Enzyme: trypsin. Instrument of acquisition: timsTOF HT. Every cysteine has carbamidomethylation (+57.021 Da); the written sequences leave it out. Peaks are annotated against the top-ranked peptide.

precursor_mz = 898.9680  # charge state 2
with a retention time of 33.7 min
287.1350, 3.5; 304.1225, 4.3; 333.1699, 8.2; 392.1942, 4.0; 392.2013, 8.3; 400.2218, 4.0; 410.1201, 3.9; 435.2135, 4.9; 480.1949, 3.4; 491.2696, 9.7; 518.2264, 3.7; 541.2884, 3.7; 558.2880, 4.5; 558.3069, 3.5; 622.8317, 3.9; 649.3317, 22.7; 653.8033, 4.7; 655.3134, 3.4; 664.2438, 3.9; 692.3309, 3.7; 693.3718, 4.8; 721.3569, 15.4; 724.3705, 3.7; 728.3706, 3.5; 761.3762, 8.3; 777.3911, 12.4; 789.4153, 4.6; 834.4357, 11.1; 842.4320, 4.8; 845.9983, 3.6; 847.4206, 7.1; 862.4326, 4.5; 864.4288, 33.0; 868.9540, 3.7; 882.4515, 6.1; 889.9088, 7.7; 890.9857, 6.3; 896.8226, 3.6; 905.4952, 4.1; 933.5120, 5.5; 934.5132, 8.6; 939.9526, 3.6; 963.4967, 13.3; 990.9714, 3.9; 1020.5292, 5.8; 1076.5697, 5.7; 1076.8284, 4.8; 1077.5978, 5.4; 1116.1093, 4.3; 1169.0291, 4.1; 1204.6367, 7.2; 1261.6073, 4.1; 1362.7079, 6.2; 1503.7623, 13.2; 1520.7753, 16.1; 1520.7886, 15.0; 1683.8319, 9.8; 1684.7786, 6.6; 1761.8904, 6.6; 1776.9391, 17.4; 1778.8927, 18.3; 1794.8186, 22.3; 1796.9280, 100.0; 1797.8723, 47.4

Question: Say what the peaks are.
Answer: int TGQ = 287.1350, y3 = 392.1942, int TGQL = 400.2218, y4 = 491.2696, y6 = 649.3317, b7 = 721.3569, y7 = 777.3911, b8 = 834.4357, y16 2+ = 842.4320, y8 = 864.4288, b9 = 933.5120, y9 = 963.4967, b10 = 1020.5292, y10 = 1076.5697, y11 = 1204.6367, y13 = 1362.7079, y15-NH3 = 1503.7623, y15 = 1520.7753, y16 = 1683.8319, prec = 1796.9280

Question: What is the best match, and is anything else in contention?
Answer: IYGTTGQLVSQGTVMNK
Posterior probability: 99%

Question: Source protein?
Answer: T9SS C-terminal target domain-containing protein (D1632_17440, A0A3M7L7T5), residues 916 to 932.

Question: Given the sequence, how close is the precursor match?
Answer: Theoretical m/z = 898.9642, thus error = +4.2 ppm.

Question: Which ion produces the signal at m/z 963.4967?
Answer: Peak at m/z 963.4967, assigned y9: the last 9 residues (VSQGTVMNK), charge 1+.

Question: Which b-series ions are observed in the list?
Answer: b7, b8, b9 and b10.